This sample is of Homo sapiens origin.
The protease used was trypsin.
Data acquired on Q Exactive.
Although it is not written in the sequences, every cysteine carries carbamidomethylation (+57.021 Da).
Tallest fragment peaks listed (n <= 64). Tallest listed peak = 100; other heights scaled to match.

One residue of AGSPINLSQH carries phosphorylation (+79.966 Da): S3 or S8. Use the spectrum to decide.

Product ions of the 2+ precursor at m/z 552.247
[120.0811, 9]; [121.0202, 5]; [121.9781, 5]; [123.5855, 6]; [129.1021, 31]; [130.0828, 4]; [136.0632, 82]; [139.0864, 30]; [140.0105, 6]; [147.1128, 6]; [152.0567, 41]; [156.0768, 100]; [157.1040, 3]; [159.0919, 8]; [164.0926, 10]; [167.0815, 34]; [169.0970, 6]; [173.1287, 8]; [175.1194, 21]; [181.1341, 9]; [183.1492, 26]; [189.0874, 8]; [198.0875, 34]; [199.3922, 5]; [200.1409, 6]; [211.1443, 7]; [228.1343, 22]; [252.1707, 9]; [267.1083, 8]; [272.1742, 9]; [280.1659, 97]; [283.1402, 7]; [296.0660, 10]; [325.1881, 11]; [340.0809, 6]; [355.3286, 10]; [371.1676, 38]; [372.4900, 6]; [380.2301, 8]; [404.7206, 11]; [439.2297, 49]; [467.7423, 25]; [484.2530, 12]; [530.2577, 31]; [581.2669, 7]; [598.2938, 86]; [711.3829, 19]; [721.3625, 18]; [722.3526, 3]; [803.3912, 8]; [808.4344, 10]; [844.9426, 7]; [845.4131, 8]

y3 at 371.1676, y5 at 598.2938 and y6 at 711.3829 will fit S3 but will not fit S8. The position is S3, as in AGS(+79.97)PINLSQH.

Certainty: secure
Fragment annotation: 156.0768 y1, 598.2938 y5, 439.2297 y8-H3PO4 2+, 371.1676 y3, 198.0875 b3-H3PO4, 467.7423 y9-H3PO4 2+, 711.3829 y6, 484.2530 y4, 325.1881 internal PIN, 404.7206 y7 2+, 296.0660 b3, 808.4344 y7, 267.1083 y2-NH3, 581.2669 y5-NH3